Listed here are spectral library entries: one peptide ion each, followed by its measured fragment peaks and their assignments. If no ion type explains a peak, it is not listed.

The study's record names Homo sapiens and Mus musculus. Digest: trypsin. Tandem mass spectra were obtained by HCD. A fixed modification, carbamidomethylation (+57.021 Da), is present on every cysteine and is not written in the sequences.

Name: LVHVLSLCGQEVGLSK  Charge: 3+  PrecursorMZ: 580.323
<peaks>
977.466[20%] <y9+>;
817.435[56%] <y8+>;
800.415[18%] <y8-NH3+>;
744.472[28%] <b7-H2O+>;
649.402[32%] <b6+>;
632.365[37%] <y6+>;
631.393[25%] <b6-H2O+>;
562.375[16%] <b5+>;
503.316[25%] <y5+>;
449.288[18%] <b4+>;
404.250[41%] <y4+>;
350.219[27%] <b3+>;
234.145[26%] <y2+>;
213.160[37%] <b2+>;
201.124[24%] <int. LS>;
185.164[100%] <a2+>;
173.129[21%] <int. LS-CO>;
147.113[49%] <y1+>;
133.043[55%] <imm(C(cam))>;
130.086[35%] <y1-NH3+>;
129.102[70%] <y1-H2O+>;
110.071[53%] <imm(H)>
</peaks>
Certainty: 99%

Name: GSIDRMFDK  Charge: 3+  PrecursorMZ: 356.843
<peaks>
811.372[18%] <y6+>;
794.353[6%] <y6-NH3+>;
679.323[5%] <y5-NH3+>;
522.244[5%] <y4-H2O+>;
506.246[10%] <y8++>;
462.733[58%] <y7++>;
406.191[100%] <y6++>;
350.840[8%] <prec-H2O+++>;
348.677[21%] <y5++>;
262.140[17%] <y2+>;
201.124[6%] <int. SI>;
173.128[52%] <int. SI-CO>;
147.112[51%] <y1+>;
145.061[22%] <b2+>;
130.086[43%] <y1-NH3+>;
129.102[47%] <y1-H2O+>;
120.080[25%] <imm(F)>;
117.066[39%] <a2+>
</peaks>
Certainty: 99%

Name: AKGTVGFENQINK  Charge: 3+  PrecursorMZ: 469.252
<peaks>
745.386[15%] <y6+>;
728.363[11%] <y6-NH3+>;
661.373[13%] <b7+>;
616.343[18%] <y5+>;
514.299[13%] <b6+>;
496.289[8%] <b6-H2O+>;
485.272[8%] <y4-NH3+>;
374.240[12%] <y3+>;
261.155[18%] <y2+>;
243.108[8%] <int. NQ>;
201.124[14%] <int. TV>;
200.140[9%] <b2+>;
173.129[11%] <int. TV-CO>;
147.113[26%] <y1+>;
130.086[12%] <y1-NH3+>;
129.102[69%] <y1-H2O+>;
120.081[100%] <b3-H2O++>
</peaks>
Certainty: 99%

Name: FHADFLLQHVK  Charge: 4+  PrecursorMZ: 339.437
<peaks>
624.380[16%] <y5+>;
618.268[20%] <b5+>;
590.272[9%] <a5+>;
511.300[19%] <y4+>;
494.272[18%] <y4-NH3+>;
493.287[15%] <y4-H2O+>;
471.198[36%] <b4+>;
453.188[4%] <b4-H2O+>;
383.240[21%] <y3+>;
379.209[11%] <int. LQH>;
365.192[6%] <int. QHV>;
356.171[13%] <b3+>;
324.130[11%] <int. HAD>;
312.695[37%] <y5++>;
285.134[38%] <b2+>;
266.126[10%] <int. QH>;
257.140[8%] <a2+>;
246.181[9%] <y2+>;
237.134[14%] <int. HV>;
209.140[9%] <int. HV-CO>;
209.103[6%] <int. HA>;
147.112[17%] <y1+>;
130.087[8%] <y1-NH3+>;
129.102[7%] <y1-H2O+>;
120.081[100%] <imm(F)>;
110.071[25%] <imm(H)>
</peaks>
Certainty: 99%